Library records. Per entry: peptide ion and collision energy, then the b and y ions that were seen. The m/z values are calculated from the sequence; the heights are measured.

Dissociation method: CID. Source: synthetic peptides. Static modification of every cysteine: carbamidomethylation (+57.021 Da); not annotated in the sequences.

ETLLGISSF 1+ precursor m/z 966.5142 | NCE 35
m/z:340.150; intensity:24; assignment:y3
m/z:344.182; intensity:12; assignment:b3
m/z:453.234; intensity:36; assignment:y4
m/z:457.266; intensity:48; assignment:b4
m/z:510.256; intensity:217; assignment:y5
m/z:514.287; intensity:205; assignment:b5
m/z:623.340; intensity:385; assignment:y6
m/z:627.371; intensity:999; assignment:b6
m/z:714.403; intensity:385; assignment:b7
m/z:736.424; intensity:277; assignment:y7
m/z:801.435; intensity:518; assignment:b8
m/z:837.472; intensity:12; assignment:y8

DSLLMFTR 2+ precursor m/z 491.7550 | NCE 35
m/z:175.119; intensity:60; assignment:y1
m/z:203.066; intensity:60; assignment:b2
m/z:276.167; intensity:130; assignment:y2
m/z:316.150; intensity:270; assignment:b3
m/z:334.183; intensity:20; assignment:y5++
m/z:390.725; intensity:120; assignment:y6++
m/z:423.235; intensity:509; assignment:y3
m/z:429.234; intensity:589; assignment:b4
m/z:554.276; intensity:999; assignment:y4
m/z:560.275; intensity:320; assignment:b5
m/z:667.360; intensity:629; assignment:y5
m/z:707.343; intensity:90; assignment:b6
m/z:780.444; intensity:160; assignment:y6
m/z:808.391; intensity:50; assignment:b7

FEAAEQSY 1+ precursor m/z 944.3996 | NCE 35
m/z:269.113; intensity:10; assignment:y2
m/z:277.118; intensity:60; assignment:b2
m/z:348.155; intensity:230; assignment:b3
m/z:397.172; intensity:160; assignment:y3
m/z:419.193; intensity:110; assignment:b4
m/z:526.214; intensity:100; assignment:y4
m/z:548.235; intensity:370; assignment:b5
m/z:597.251; intensity:120; assignment:y5
m/z:668.289; intensity:300; assignment:y6
m/z:676.294; intensity:859; assignment:b6
m/z:763.326; intensity:999; assignment:b7
m/z:797.331; intensity:20; assignment:y7

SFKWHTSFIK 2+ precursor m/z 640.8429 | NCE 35
m/z:235.108; intensity:28; assignment:b2
m/z:260.197; intensity:42; assignment:y2
m/z:298.176; intensity:42; assignment:y5++
m/z:343.674; intensity:28; assignment:b5++
m/z:363.203; intensity:83; assignment:b3
m/z:394.198; intensity:28; assignment:b6++
m/z:407.265; intensity:55; assignment:y3
m/z:437.714; intensity:28; assignment:b7++
m/z:459.745; intensity:69; assignment:y7++
m/z:494.297; intensity:305; assignment:y4
m/z:511.248; intensity:55; assignment:b8++
m/z:523.793; intensity:708; assignment:y8++
m/z:549.282; intensity:361; assignment:b4
m/z:567.790; intensity:153; assignment:b9++
m/z:595.345; intensity:375; assignment:y5
m/z:597.327; intensity:222; assignment:y9++
m/z:686.341; intensity:153; assignment:b5
m/z:732.404; intensity:624; assignment:y6
m/z:787.389; intensity:83; assignment:b6
m/z:874.421; intensity:55; assignment:b7
m/z:918.483; intensity:999; assignment:y7
m/z:1021.489; intensity:69; assignment:b8
m/z:1046.578; intensity:139; assignment:y8
m/z:1134.573; intensity:264; assignment:b9

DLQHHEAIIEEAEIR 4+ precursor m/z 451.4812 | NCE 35
m/z:175.119; intensity:70; assignment:y1
m/z:209.126; intensity:20; assignment:y3++
m/z:244.645; intensity:110; assignment:y4++
m/z:288.203; intensity:200; assignment:y2
m/z:309.166; intensity:30; assignment:y5++
m/z:353.186; intensity:30; assignment:b9+++
m/z:373.688; intensity:10; assignment:y6++
m/z:396.200; intensity:130; assignment:b10+++
m/z:417.246; intensity:430; assignment:y3
m/z:430.230; intensity:20; assignment:y7++
m/z:437.230; intensity:30; assignment:y11+++
m/z:439.214; intensity:260; assignment:b11+++
m/z:462.893; intensity:160; assignment:b12+++
m/z:472.733; intensity:220; assignment:b8++
m/z:488.283; intensity:270; assignment:y4
m/z:494.236; intensity:20; assignment:b4
m/z:505.907; intensity:80; assignment:b13+++
m/z:525.602; intensity:20; assignment:y13+++
m/z:529.275; intensity:529; assignment:b9++
m/z:543.602; intensity:20; assignment:b14+++
m/z:593.796; intensity:659; assignment:b10++
m/z:617.325; intensity:110; assignment:y5
m/z:658.318; intensity:999; assignment:b11++
m/z:693.836; intensity:140; assignment:b12++
m/z:758.357; intensity:20; assignment:b13++

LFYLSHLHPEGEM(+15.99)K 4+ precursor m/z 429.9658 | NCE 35
m/z:261.160; intensity:60; assignment:b2
m/z:294.148; intensity:20; assignment:y2
m/z:353.657; intensity:210; assignment:y6++
m/z:394.185; intensity:10; assignment:y10+++
m/z:413.217; intensity:20; assignment:b10+++
m/z:475.238; intensity:30; assignment:b12+++
m/z:478.729; intensity:10; assignment:y8++
m/z:480.212; intensity:20; assignment:y4
m/z:486.234; intensity:999; assignment:y12+++
m/z:506.274; intensity:60; assignment:b8++
m/z:535.257; intensity:589; assignment:y13+++
m/z:547.258; intensity:20; assignment:y9++
m/z:590.774; intensity:120; assignment:y10++
m/z:647.833; intensity:80; assignment:b11++